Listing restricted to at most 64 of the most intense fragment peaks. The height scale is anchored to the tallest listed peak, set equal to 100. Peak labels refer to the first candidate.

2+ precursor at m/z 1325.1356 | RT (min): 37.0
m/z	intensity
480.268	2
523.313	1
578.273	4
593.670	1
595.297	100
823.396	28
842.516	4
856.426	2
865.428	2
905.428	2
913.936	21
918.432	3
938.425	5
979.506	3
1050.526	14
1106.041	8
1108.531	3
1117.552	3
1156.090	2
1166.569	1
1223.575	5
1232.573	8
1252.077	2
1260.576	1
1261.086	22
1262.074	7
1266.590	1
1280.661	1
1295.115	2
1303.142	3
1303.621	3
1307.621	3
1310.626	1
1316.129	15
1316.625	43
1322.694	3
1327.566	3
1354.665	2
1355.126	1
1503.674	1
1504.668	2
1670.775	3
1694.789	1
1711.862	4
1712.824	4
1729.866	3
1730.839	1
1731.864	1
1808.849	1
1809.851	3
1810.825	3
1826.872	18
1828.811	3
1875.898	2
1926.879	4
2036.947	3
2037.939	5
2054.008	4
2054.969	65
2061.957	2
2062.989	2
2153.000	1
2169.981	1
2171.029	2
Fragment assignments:
823.40  y7
938.43  y8 +N[Deamidated]
1327.57  y11 +PYE
1810.83  y15
2054.97  y17 +PF
2169.98  y18 +D
480.27  b4
595.30  b5 +D
1166.57  b10
1322.69  b11 +R
1711.86  b14 +PYE
856.43  b14++
1826.87  b15 +N[Deamidated]
913.94  b15++
1108.53  b18++ +FQN
1223.58  b20++ +TE
1252.08  b21++ +G
2036.95  y17-H2O
2037.94  y17-NH3
2153.00  y18-NH3
578.27  b5-NH3
1694.79  b14-NH3
1808.85  b15-H2O
1809.85  b15-NH3
905.43  b15-NH3++
1316.13  prec-H2O++
1316.63  prec-NH3++
Candidate: RVSHDPFAQQRPYEN[Deamidated]FQNTEGK, probability 0.90
Calculated mass: 2648.2368 Da
Explained intensity: 72%
Bond coverage: 10 of 21
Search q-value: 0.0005
Species: Homo sapiens
Measured neutral mass: 2648.257 Da
Order not shown by the fragments: R1-H4, P6-F7, A8-Q10, P12-E14, F16-N18, T19-E20

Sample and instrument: Material from Homo sapiens was analysed. Experimental condition: strain: HEK293T; material: cells; genotype: overexpression of Flag-tagged human RIPK1; treatment: anti-Flag pull-down of Flag-RIPK1; extract: anti-Flag immunoprecipitate, in-gel tryptic digest. The protein sample was treated with trypsin for digestion. Tandem mass spectra were obtained on Orbitrap Fusion by means of HCD fragmentation.